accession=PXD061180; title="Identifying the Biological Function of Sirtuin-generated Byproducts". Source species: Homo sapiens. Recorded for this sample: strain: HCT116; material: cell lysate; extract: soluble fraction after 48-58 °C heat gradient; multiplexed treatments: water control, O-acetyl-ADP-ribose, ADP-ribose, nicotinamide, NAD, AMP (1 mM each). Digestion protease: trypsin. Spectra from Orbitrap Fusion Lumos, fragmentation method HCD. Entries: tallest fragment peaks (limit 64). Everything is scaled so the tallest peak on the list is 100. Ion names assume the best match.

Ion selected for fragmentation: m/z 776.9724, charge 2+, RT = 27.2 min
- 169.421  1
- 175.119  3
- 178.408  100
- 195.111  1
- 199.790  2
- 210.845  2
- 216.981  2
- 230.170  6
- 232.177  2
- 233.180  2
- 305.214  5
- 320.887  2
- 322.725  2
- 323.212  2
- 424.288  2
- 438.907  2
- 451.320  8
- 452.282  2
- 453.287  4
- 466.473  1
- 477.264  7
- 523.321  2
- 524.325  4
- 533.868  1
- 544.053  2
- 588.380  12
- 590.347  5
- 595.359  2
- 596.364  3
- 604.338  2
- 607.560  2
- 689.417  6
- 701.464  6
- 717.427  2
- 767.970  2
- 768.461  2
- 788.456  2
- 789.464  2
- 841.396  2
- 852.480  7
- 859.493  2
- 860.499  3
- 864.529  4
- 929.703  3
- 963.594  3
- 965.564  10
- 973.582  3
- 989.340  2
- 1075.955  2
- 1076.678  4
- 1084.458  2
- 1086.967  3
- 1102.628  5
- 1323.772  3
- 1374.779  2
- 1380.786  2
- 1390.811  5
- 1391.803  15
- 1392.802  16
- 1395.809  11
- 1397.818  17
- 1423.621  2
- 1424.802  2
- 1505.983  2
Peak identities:
intact tag 305.214
y(1) 451.320
b(2) 477.264
y(2) 588.380
b(3) 590.347
b(4) 689.417
y(3) 701.464
precursor-18^2+ 767.970
precursor-17^2+ 768.461
b(5) 852.480
y(4) 864.529
y(5) 963.594
b(6) 965.564
y(6) 1076.678
b(7) 1102.628
Top candidate: [+304.2071]-GDIVYIHK[+304.2071] (confidence 0.99)
Mods: a TMTpro tag on the N-terminus and a TMTpro tag on K8 | Elemental formula: C60[13C]14H119N13[15N]4O18 | Monoisotopic mass: 1551.9270 Da | Mass error: +2.1 ppm | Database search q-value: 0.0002 | Protein: Vinexin (SORBS3, O60504) | Observed mass: 1551.930 Da | Order not shown by the fragments: G1-D2